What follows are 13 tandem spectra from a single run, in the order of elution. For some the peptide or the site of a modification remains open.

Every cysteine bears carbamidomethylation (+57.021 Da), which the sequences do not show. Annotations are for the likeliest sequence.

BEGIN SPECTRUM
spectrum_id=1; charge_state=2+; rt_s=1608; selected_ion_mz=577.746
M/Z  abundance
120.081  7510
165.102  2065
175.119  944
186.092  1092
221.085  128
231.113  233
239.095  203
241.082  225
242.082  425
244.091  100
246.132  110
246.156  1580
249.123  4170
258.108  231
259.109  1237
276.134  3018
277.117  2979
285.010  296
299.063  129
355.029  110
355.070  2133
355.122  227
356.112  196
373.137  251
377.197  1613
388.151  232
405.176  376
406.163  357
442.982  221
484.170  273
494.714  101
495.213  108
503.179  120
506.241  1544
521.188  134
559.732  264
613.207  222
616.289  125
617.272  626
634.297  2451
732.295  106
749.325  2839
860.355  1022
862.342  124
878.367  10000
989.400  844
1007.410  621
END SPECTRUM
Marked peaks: 878.367: y7, 120.081: imm(F), 249.123: a2, 277.117: b2, 749.325: y6, 634.297: y5, 377.197: y3, 246.156: y2, 506.241: y4, 259.109: b2-H2O, 860.355: y7-H2O, 175.119: y1, 989.400: y8-H2O, 617.272: y5-NH3, 1007.410: y8, 406.163: b3, 373.137: EDQ internal, 388.151: b3-H2O, 258.108: QE internal, 355.122: EDQ-H2O internal, 521.188: b4, 616.289: y5-H2O, 503.179: b4-H2O, 732.295: y6-NH3, 244.091: DQ internal
Best hit: FQ[+0.9840]EDQEMAR (prob. 98%)
Molecular formula: C47H71N13O19S
Calculated mass: 1153.4710 Da
Explained intensity: 78%
Backbone bonds with an ion: 8 of 8
From protein: Ribosome quality control complex subunit TCF25 (TCF25, Q9BQ70)

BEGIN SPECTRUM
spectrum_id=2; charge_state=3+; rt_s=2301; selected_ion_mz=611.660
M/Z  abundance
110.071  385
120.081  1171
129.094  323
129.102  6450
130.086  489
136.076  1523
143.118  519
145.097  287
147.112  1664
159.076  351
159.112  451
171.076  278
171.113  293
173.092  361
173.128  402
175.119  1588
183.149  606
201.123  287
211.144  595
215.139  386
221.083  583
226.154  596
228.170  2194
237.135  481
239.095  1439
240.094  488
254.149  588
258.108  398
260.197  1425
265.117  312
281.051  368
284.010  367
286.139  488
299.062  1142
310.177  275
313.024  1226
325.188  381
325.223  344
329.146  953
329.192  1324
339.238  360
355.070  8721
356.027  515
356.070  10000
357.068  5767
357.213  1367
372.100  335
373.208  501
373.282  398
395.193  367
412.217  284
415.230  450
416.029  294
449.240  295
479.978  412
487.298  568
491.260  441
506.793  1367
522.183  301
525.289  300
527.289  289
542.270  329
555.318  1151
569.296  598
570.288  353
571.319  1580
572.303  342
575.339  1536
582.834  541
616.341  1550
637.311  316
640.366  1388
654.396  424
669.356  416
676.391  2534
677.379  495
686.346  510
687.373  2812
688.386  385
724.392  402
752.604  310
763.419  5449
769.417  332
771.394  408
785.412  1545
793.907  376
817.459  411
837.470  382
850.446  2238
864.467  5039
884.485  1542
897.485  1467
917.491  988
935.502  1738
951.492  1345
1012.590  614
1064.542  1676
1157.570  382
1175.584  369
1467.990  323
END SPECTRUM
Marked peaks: 129.102: y1-H2O, 763.419: y7, 864.467: y8, 676.391: y6, 228.170: b2, 935.502: y9, 1064.542: y10, 147.112: y1, 575.339: y5, 260.197: y2, 640.366: b6, 357.213: b3, 917.491: y9-H2O, 329.146: QEA internal, 211.144: b2-NH3, 373.208: y7-H2O^2+, 130.086: y1-NH3, 373.282: y3, 1175.584: y11-NH3, 570.288: b11-NH3^2+, 449.240: b8^2+, 412.217: PSVQ internal
Best hit: VKEPSVQEATSTSDILK as its M+1 isotope (prob. 90%)
Molecular formula: C78H134N20O30
Calculated mass: 1830.9575 Da
Explained intensity: 34%
Backbone bonds with an ion: 12 of 16
From protein: Serine/arginine repetitive matrix protein 1 (SRRM1, Q8IYB3)

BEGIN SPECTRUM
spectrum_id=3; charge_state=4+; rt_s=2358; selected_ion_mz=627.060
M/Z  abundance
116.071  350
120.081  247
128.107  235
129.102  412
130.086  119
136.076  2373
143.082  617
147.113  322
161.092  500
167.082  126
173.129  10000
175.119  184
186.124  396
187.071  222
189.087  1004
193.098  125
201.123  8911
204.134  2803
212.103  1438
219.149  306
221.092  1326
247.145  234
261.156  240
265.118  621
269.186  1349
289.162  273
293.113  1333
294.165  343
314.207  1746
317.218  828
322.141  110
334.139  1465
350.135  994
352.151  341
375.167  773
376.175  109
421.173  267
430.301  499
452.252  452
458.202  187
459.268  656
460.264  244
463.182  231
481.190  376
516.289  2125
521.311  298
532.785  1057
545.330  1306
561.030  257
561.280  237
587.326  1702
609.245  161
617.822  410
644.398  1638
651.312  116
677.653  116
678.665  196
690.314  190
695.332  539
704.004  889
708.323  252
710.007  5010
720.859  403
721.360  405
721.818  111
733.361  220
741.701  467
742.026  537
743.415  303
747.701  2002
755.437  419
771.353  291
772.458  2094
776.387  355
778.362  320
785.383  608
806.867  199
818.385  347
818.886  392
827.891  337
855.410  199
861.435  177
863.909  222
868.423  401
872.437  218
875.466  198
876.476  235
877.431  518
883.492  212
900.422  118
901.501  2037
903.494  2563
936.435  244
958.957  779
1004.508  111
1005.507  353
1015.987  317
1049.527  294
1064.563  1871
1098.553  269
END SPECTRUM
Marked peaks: 173.129: a2, 201.123: b2, 136.076: imm(Y), 516.289: y5, 314.207: b3, 587.326: y6, 375.167: PNY internal, 459.268: y4, 785.383: y15^2+, 695.332: b12-H2O^2+, 721.360: y14^2+ isotope, 720.859: y14^2+, 294.165: y6^2+, 743.415: y8, 289.162: y2, 1098.553: y11, 175.119: y1, 900.422: y17-H2O^2+
Best hit: SLLPNYTM[+15.9949]EGERPEEGVAGGLNR (prob. 90%)
Molecular formula: C105H169N31O38S
Calculated mass: 2504.1966 Da
Explained intensity: 38%
Backbone bonds with an ion: 11 of 22
From protein: Ribosome quality control complex subunit TCF25 (TCF25, Q9BQ70)

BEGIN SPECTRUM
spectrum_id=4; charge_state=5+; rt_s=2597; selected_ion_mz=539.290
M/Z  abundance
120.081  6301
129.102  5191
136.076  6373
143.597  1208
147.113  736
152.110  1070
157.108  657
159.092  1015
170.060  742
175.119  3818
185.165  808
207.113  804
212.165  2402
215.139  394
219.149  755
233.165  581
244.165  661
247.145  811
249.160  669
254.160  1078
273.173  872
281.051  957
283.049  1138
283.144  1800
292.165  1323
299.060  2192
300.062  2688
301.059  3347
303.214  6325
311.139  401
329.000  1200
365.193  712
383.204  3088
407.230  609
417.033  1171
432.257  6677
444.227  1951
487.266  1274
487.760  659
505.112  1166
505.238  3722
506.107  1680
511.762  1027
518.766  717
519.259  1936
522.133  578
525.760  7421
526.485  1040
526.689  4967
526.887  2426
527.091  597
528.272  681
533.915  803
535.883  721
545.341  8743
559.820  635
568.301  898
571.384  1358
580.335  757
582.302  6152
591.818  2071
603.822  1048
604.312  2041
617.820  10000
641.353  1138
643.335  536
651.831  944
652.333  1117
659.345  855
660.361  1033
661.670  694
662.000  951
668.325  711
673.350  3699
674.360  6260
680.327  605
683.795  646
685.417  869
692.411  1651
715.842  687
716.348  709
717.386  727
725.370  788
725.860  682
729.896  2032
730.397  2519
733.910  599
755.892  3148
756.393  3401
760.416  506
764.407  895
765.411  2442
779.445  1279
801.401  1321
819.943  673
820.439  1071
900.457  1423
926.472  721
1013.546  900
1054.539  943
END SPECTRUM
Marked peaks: 617.820: b10^2+, 545.341: y4, 525.760: b8^2+, 432.257: y3, 136.076: imm(Y), 303.214: y2, 120.081: imm(F), 674.360: b11^2+, 582.302: b9^2+, 175.119: y1, 673.350: y10^2+, 756.393: b12^2+ isotope, 755.892: b12^2+, 383.204: b3, 730.397: y11^2+ isotope, 765.411: y12^2+, 591.818: y9^2+, 729.896: y11^2+, 444.227: b7^2+, 519.259: y8-NH3^2+, 283.144: FY-CO internal, 692.411: y5, 292.165: YK internal, 779.445: y6, 143.597: y2-NH3^2+, 641.353: y10-CH4SO^2+, 254.160: b2, 820.439: b13^2+ isotope, 152.110: y2^2+, 526.485: precursor-CH4SO^5+, 1054.539: y8, 273.173: y4^2+, 535.883: precursor-NH3^5+, 926.472: y7, 518.766: y8-H2O^2+, 365.193: b3-H2O, 819.943: b13^2+, 157.108: y1-H2O, 559.820: y9-CH4SO^2+, 311.139: FY internal
Best hit: RPENRSFYLALYKQM[+15.9949]SFLEKR (prob. 90%)
Molecular formula: C122H190N34O33S
Calculated mass: 2691.3955 Da
Explained intensity: 61%
Backbone bonds with an ion: 16 of 20
From protein: Ribosome quality control complex subunit TCF25 (TCF25, Q9BQ70)

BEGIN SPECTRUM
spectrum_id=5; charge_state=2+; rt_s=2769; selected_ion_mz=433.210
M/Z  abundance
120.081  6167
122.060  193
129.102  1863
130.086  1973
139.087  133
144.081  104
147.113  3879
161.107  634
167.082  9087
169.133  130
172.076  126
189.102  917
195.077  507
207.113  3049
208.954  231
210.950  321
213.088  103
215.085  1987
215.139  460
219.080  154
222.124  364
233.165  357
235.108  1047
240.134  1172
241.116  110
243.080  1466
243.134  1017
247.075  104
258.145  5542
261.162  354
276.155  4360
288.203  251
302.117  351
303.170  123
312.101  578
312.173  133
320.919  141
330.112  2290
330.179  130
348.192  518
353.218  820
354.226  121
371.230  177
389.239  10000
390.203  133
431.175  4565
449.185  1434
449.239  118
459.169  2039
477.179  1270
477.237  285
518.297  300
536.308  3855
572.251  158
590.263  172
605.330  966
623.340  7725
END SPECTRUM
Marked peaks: 389.239: y3, 623.340: y5, 120.081: imm(F), 258.145: y2-H2O, 276.155: y2, 147.113: y1, 536.308: y4, 207.113: SF-CO internal, 330.112: b3, 459.169: b4-H2O, 215.085: a2, 130.086: y1-NH3, 129.102: y1-H2O, 243.080: b2, 449.185: a4, 477.179: b4, 235.108: SF internal, 243.134: LE internal, 605.330: y5-H2O, 312.101: b3-H2O, 348.192: SFL internal, 215.139: LE-CO internal, 233.165: FL-CO internal, 261.162: FL internal, 302.117: a3, 518.297: y4-H2O, 477.237: SFLE internal, 371.230: y3-H2O, 590.263: b5, 572.251: b5-H2O, 219.080: MS internal, 390.203: FLE internal, 312.173: y5^2+, 330.179: SFL-H2O internal, 303.170: y5-H2O^2+
Best hit: [-17.0265]-QMSFLEK (prob. 99%)
Molecular formula: C39H60N8O12S
Calculated mass: 864.4051 Da
Explained intensity: 77%
Backbone bonds with an ion: 5 of 6
From protein: Ribosome quality control complex subunit TCF25 (TCF25, Q9BQ70)

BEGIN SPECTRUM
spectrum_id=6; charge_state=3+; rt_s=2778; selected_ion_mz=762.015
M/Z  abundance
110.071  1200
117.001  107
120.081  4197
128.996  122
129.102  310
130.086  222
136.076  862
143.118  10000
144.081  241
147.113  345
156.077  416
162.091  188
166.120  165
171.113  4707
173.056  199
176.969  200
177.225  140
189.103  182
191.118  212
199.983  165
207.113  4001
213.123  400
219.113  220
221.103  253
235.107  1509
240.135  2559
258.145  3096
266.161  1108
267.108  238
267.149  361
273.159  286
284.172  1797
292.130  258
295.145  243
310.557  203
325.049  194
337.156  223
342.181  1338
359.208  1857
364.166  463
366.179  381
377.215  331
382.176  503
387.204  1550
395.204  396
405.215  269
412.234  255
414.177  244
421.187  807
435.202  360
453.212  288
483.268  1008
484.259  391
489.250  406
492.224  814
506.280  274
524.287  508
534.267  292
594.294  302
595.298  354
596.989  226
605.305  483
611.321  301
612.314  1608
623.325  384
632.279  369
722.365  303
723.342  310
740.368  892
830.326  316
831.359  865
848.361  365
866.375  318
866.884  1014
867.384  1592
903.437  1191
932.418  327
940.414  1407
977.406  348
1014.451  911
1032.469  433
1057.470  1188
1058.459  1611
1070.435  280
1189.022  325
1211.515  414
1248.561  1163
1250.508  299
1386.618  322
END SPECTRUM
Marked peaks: 143.118: a2, 171.113: b2, 120.081: imm(F), 207.113: SF-CO internal, 258.145: b3, 240.135: b3-H2O, 284.172: y2, 612.314: y5, 867.384: y14^2+ isotope, 387.204: b4-H2O, 235.107: SF internal, 940.414: y15^2+, 110.071: imm(H), 903.437: y7, 1057.470: y17^2+, 1248.561: y10, 266.161: y2-H2O, 866.884: y14^2+, 483.268: y4, 1014.451: y8-H2O, 740.368: y6, 831.359: y13^2+, 136.076: imm(Y), 382.176: SFF internal, 605.305: b6-H2O, 364.166: SFF-H2O internal, 1032.469: y8, 395.204: y3-NH3, 623.325: b6, 366.179: FFA internal, 267.149: y2-NH3, 147.113: y1, 377.215: a4, 723.342: y6-NH3, 129.102: y1-H2O, 534.267: b5-H2O, 453.212: SFFA internal, 405.215: b4, 292.130: YQ internal, 412.234: y3, 414.177: FEH internal, 295.145: FF internal, 267.108: EH internal, 130.086: y1-NH3, 219.113: FA internal, 191.118: FA-CO internal
Best hit: GLSFFAFEHSEEYQQ[+0.9840]AQHK (prob. 75%); GLSFFAFEHSEEYQ[+0.9840]QAQHK (prob. 25%)
From protein: Ribosome quality control complex subunit TCF25 (TCF25, Q9BQ70)

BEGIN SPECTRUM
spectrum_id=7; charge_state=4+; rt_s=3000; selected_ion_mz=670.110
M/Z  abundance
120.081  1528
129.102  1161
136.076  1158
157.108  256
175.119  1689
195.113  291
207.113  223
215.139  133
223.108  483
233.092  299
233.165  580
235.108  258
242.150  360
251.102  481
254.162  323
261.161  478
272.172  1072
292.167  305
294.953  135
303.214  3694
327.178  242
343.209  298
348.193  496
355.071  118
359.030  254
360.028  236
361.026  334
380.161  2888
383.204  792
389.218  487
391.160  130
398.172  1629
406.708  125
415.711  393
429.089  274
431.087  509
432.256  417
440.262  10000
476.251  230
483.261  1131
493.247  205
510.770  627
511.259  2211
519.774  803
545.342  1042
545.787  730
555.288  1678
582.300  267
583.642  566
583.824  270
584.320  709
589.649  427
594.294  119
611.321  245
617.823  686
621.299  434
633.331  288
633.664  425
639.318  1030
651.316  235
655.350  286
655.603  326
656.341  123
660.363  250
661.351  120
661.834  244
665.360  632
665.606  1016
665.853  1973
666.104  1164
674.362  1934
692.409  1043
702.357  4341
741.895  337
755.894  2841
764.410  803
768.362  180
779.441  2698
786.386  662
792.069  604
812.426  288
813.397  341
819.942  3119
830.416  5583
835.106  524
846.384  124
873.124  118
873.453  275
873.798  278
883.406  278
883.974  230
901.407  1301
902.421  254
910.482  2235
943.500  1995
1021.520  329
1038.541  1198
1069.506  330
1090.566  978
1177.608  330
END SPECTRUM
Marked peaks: 303.214: y2, 819.942: b13^2+, 380.161: SFY-H2O internal, 755.894: b12^2+, 779.441: y6, 910.482: y7, 511.259: y8-NH3^2+, 665.853: b11-NH3^2+, 674.362: b11^2+, 175.119: y1, 398.172: SFY internal, 120.081: imm(F), 1038.541: y8, 136.076: imm(Y), 692.409: y5, 545.342: y4, 665.606: precursor-NH3^4+, 519.774: y8^2+, 383.204: b3, 617.823: b10^2+, 510.770: y8-H2O^2+, 792.069: b19^3+, 233.165: FL-CO internal, 348.193: YLA internal, 261.161: FL internal, 589.649: b14^3+, 633.664: b15^3+ isotope, 432.256: y3, 1021.520: y8-NH3, 254.162: b2, 292.167: YK internal, 633.331: b15^3+, 583.824: y9^2+, 582.300: b9^2+, 235.108: SF internal, 157.108: y1-H2O, 327.178: b5^2+, 883.974: b14^2+, 207.113: SF-CO internal
Best hit: RPENRSFYLALYKQMSFLEKR as its M+1 isotope (prob. 90%)
Molecular formula: C122H190N34O32S
Calculated mass: 2675.4006 Da
Explained intensity: 48%
Backbone bonds with an ion: 15 of 20
From protein: Ribosome quality control complex subunit TCF25 (TCF25, Q9BQ70)

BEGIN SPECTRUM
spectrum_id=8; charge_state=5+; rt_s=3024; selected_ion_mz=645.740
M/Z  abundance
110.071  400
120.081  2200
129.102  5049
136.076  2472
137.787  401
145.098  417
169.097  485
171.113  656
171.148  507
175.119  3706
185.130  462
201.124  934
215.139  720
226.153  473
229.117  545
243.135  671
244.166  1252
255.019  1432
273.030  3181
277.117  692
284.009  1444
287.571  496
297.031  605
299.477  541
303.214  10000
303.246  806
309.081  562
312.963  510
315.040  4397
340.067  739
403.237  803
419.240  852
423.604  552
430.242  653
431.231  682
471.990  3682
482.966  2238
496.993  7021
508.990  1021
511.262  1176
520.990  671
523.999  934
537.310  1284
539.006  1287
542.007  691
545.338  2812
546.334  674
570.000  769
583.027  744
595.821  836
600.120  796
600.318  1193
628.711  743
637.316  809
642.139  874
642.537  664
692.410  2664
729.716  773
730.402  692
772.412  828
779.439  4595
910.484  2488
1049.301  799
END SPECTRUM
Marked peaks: 303.214: y2, 779.439: y6, 175.119: y1, 545.338: y4, 692.410: y5, 910.484: y7, 136.076: imm(Y), 120.081: imm(F), 600.318: y23^5+ isotope, 511.262: y8-NH3^2+, 201.124: a2, 642.139: precursor-H2O^5+, 772.412: b18^3+, 600.120: y23^5+, 729.716: b17^3+, 229.117: b2
Best hit: LDYRRPEN[+0.9840]RSFYLALYKQMSFLEKR (prob. 55%); LDYRRPENRSFYLALYKQ[+0.9840]MSFLEKR (prob. 30%); LDYRRPENRSFYLALYKQMSFLEKR as its M+1 isotope (prob. 5%)
From protein: Ribosome quality control complex subunit TCF25 (TCF25, Q9BQ70)

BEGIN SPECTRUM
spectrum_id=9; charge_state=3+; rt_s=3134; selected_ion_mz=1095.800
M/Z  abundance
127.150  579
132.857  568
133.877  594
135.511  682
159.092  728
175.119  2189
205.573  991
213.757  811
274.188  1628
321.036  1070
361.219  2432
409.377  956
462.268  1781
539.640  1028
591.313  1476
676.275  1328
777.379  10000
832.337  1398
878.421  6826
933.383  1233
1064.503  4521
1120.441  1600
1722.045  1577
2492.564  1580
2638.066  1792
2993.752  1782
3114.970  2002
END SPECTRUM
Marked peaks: 777.379: y7, 878.421: y8, 1064.503: y9, 361.219: y3, 175.119: y1, 462.268: y4, 274.188: y2, 591.313: y5, 159.092: imm(W)
Best hit: EEASNESGFWSADETSTASSFWTGEETSVR as its M+1 isotope (prob. 90%)
Molecular formula: C139H198N36O57
Calculated mass: 3283.3702 Da
Explained intensity: 59%
Backbone bonds with an ion: 8 of 29
From protein: G-protein coupled receptor-associated sorting protein 2 (GPRASP2, Q96D09)

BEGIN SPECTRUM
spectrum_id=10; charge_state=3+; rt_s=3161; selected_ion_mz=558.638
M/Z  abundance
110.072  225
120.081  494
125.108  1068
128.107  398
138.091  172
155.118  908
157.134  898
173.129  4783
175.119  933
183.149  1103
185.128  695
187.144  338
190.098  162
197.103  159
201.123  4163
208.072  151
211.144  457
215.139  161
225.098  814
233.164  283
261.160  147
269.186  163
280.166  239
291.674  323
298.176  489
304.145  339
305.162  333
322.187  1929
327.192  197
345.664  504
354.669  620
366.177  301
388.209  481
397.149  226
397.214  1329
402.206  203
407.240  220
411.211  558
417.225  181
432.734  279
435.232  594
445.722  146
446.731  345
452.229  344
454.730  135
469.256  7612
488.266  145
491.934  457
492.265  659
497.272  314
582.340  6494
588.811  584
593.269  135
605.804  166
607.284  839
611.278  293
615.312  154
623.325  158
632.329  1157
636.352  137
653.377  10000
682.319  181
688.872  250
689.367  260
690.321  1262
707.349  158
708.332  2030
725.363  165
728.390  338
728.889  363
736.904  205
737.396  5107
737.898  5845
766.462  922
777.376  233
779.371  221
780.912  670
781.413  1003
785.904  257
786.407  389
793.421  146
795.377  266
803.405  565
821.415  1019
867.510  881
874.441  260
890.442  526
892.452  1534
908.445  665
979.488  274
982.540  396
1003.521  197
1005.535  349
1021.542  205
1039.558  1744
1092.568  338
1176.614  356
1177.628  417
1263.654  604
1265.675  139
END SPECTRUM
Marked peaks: 653.377: y5, 469.256: y3, 582.340: y4, 737.898: y13^2+ isotope, 737.396: y13^2+, 173.129: a2, 201.123: b2, 322.187: y2, 1039.558: y9, 632.329: y11^2+, 183.149: PI-CO internal, 781.413: y14^2+ isotope, 175.119: y1, 766.462: y6, 157.134: IA-CO internal, 867.510: y7, 607.284: PISHGN[+0.9840] internal, 225.098: SH internal, 185.128: IA internal, 780.912: y14^2+, 908.445: b9, 492.265: y13^3+ isotope, 1263.654: y11, 435.232: PISH internal, 588.811: y10^2+, 890.442: b9-H2O, 120.081: imm(F), 298.176: b3, 211.144: PI internal, 491.934: y13^3+, 982.540: y8, 728.889: y13-NH3^2+, 1176.614: y10, 452.229: y3-NH3, 187.144: TI-CO internal, 1092.568: b11, 728.390: y13-H2O^2+, 305.162: y2-NH3, 291.674: y4^2+, 233.164: LF-CO internal, 688.872: y12^2+, 280.166: b3-H2O, 397.149: SHGN[+0.9840] internal, 110.072: imm(H), 1003.521: b10-H2O, 327.192: y5^2+, 215.139: TI internal, 197.103: SH-CO internal, 623.325: y11-H2O^2+, 261.160: LF internal, 445.722: b9-H2O^2+, 636.352: y5-NH3, 454.730: b9^2+
Best hit: LSPISHGN[+0.9840]TIALFFR (prob. 99%)
Molecular formula: C78H120N20O21
Calculated mass: 1672.8937 Da
Explained intensity: 77%
Backbone bonds with an ion: 14 of 14
From protein: Ribosome quality control complex subunit TCF25 (TCF25, Q9BQ70)

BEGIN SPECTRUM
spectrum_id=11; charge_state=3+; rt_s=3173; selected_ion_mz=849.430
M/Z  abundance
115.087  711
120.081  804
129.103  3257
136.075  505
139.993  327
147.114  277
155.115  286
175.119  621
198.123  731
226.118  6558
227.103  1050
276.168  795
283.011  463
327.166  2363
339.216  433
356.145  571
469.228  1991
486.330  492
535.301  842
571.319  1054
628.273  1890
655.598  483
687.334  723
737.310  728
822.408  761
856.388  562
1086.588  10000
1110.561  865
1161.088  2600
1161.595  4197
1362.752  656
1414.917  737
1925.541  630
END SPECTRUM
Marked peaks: 1086.588: y10, 226.118: b2, 1161.595: y20^2+ isotope, 1161.088: y20^2+, 327.166: b3, 628.273: b5, 1110.561: y19^2+, 535.301: y5, 120.081: imm(F), 276.168: FK internal, 198.123: a2, 175.119: y1, 856.388: b7
Best hit: PQTWDEVTVEFKPGLFHGVGFR (prob. 90%)
Molecular formula: C120H172N30O32
Calculated mass: 2545.2754 Da
Explained intensity: 67%
Backbone bonds with an ion: 7 of 21
From protein: G-protein coupled receptor-associated sorting protein 2 (GPRASP2, Q96D09)

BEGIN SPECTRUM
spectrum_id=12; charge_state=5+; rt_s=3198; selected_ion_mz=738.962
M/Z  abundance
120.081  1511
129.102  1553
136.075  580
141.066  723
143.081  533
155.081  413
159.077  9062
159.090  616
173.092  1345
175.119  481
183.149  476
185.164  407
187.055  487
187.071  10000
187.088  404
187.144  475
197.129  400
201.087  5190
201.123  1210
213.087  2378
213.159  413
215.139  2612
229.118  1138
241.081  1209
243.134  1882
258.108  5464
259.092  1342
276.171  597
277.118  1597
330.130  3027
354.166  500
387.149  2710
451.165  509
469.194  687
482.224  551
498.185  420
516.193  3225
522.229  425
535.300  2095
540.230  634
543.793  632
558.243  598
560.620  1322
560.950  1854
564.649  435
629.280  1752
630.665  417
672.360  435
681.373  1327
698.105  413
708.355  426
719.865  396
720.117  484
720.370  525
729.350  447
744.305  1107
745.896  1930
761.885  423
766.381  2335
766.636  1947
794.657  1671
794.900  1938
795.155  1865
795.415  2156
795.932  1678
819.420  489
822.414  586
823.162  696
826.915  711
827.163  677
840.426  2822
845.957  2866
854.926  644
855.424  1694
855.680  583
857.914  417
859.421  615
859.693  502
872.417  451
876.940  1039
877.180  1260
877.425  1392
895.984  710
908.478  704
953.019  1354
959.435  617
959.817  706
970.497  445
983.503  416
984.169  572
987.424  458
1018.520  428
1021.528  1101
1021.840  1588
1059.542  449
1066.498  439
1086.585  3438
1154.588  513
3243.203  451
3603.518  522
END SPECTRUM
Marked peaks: 187.071: b2, 159.077: a2, 258.108: b3, 1086.585: y10, 516.193: b5, 330.130: AEE internal, 845.957: y15^2+, 387.149: b4, 535.300: y5, 745.896: y13^2+, 629.280: b6, 120.081: imm(F), 681.373: y12^2+, 744.305: b7, 1021.528: y27^3+, 543.793: y10^2+, 159.090: imm(W), 819.420: y7, 175.119: y1, 672.360: y6, 498.185: b5-H2O
Best hit: DAAEELN[+0.9840]ASSRPQTWDEVTVEFKPGLFHGVGFR (prob. 80%); DAAEELNASSRPQ[+0.9840]TWDEVTVEFKPGLFHGVGFR (prob. 5%)
From protein: G-protein coupled receptor-associated sorting protein 2 (GPRASP2, Q96D09)

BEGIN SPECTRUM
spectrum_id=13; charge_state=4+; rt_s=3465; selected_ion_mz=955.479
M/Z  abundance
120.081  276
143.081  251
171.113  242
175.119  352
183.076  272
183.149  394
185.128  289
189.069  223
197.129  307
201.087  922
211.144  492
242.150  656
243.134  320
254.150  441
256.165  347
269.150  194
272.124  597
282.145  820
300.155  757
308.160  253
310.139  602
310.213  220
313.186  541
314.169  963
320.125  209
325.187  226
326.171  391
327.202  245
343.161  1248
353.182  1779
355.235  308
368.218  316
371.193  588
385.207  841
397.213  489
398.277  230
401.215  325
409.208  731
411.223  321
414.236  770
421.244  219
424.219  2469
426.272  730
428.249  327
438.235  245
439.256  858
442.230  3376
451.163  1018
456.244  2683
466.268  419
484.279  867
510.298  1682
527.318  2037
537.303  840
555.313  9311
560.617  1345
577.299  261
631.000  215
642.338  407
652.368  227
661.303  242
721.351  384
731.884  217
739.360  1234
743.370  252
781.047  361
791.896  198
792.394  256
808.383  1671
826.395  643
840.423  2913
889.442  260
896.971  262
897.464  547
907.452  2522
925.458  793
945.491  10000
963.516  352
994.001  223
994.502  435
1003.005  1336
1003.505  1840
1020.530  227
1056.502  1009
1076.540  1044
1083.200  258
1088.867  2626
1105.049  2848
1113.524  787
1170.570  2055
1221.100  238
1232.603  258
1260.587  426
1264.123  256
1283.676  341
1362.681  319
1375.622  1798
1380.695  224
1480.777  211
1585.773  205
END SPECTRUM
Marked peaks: 945.491: y16^2+, 555.313: b6, 442.230: b5, 840.423: y14^2+, 1105.049: y19^2+, 1088.867: y29^3+, 424.219: b5-H2O, 1170.570: y20^2+, 527.318: a6, 1003.505: y17^2+ isotope, 353.182: b4-H2O, 560.617: y14^3+, 1003.005: y17^2+, 1076.540: y18^2+, 451.163: MGFD internal, 201.087: b2, 537.303: b6-H2O, 282.145: b3-H2O, 414.236: a5, 300.155: b3, 409.208: PPDV internal, 242.150: AVA internal, 310.139: PPD internal, 371.193: b4, 313.186: AVAA internal, 211.144: LP internal, 994.502: y17-H2O^2+ isotope, 642.338: y10^2+, 183.149: LP-CO internal, 326.171: DPL internal, 175.119: y1, 963.516: b10, 256.165: AAL internal, 1283.676: y10, 401.215: y3, 1362.681: b14-H2O, 355.235: VAAL internal, 185.128: AL internal, 120.081: imm(F), 183.076: b2-H2O, 896.971: y15^2+, 792.394: y13^2+ isotope, 743.370: y12^2+, 143.081: AA internal, 171.113: AV internal, 652.368: b7, 1380.695: b14, 189.069: MG internal, 994.001: y17-H2O^2+, 320.125: GFD internal, 791.896: y13^2+
Best hit: EAVAALPPDVTTQSVMGFDPLPPSDTIYSYVRPER (prob. 99%)
Molecular formula: C171H264N42O55S
Calculated mass: 3817.8873 Da
Explained intensity: 67%
Backbone bonds with an ion: 20 of 34
From protein: Ribosome quality control complex subunit TCF25 (TCF25, Q9BQ70)

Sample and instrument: Sample origin: Homo sapiens. Digested with trypsin. The data were collected using HCD fragmentation.